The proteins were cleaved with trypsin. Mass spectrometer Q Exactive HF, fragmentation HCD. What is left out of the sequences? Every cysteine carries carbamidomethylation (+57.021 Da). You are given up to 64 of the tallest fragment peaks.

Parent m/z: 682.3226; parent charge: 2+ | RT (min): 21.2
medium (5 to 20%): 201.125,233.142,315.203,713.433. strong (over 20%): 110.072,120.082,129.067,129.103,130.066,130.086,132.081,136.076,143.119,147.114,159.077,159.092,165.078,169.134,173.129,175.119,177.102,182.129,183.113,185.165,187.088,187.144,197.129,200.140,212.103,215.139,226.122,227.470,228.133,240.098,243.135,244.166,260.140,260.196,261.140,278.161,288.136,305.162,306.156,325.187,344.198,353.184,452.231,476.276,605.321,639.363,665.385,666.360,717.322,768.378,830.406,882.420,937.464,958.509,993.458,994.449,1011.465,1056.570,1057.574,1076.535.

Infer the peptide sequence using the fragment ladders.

Given a precursor m/z of 682.3226 and a charge of 2+, the neutral mass equals 1362.631 Da.

We read the y series from the C-terminus, starting from water plus a proton (19.018):
y1 147.114: +128.096 = K
y2 260.196: +113.082 = L/I
y4 476.276: +216.080 = a gap that may be D + T, or E + S (this step gives no order)
y5 605.321: +129.045 = E
y6 768.378: +163.057 = Y
y7 882.420: +114.042 = N
y8 1011.465: +129.045 = E
Remainder from the last y ion to MH+: 352.17 = an unread stretch

b ladder, starting at 1.007 for a proton, read from the N-terminus:
b(n) 240.098: +239.091 = an unread stretch
b(n) 353.184: +113.086 = L/I

Sequence with mass gaps: [239.091]LENYE[216.080]LK. Any L could be I.

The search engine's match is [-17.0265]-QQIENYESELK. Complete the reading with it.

The gap of 239.091 is [-17.0265]-QQ, calculated 239.091.
The gap of 216.080 is SE, calculated 216.075.
Total: 1362.630 Da calculated, 1362.631 Da from the precursor.

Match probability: 0.99
Marked peaks:
y(1)-H2O+ 129.10
y(1)-NH3+ 130.09
imm(Y) 136.08
y(1)+ 147.11
a(2)+ 212.10
b(2)+ 240.10
y(2)+ 260.20
a(3)+ 325.19
b(3)+ 353.18
y(4)+ 476.28
y(5)+ 605.32
y(6)+ 768.38
y(7)+ 882.42
y(8)-H2O+ 993.46
y(8)-NH3+ 994.45
y(8)+ 1011.47